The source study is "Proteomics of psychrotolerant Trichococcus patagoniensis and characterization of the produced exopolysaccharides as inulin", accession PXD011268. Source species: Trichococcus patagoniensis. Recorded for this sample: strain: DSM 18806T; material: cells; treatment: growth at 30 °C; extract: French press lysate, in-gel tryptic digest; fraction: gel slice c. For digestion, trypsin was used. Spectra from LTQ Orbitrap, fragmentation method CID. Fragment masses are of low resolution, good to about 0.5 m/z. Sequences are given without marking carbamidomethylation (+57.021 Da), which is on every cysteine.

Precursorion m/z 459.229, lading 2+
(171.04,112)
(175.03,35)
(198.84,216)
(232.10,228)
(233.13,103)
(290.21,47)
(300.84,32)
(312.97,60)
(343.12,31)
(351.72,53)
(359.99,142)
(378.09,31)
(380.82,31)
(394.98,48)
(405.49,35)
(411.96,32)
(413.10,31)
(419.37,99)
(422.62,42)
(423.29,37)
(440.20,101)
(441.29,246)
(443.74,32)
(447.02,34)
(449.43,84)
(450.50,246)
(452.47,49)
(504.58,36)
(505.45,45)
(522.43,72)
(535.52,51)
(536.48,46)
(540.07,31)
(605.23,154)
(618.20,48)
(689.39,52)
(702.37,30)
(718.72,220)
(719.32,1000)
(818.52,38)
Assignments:
mz,ion
175.03,y1
290.21,y2
419.37,y3
605.23,y4
719.32,y5
359.99,y5++
818.52,y6
198.84,b2
702.37,y5-NH3
171.04,a2
450.50,precursor-H2O++
Top hit: VVNWEDR (0.99)
Chemical formula: C40H60N12O13 | Calculated mass: 916.4403 Da | Share of listed intensity explained: 52% | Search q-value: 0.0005 | Observed mass: 916.443 Da | Stretches of unproven order: none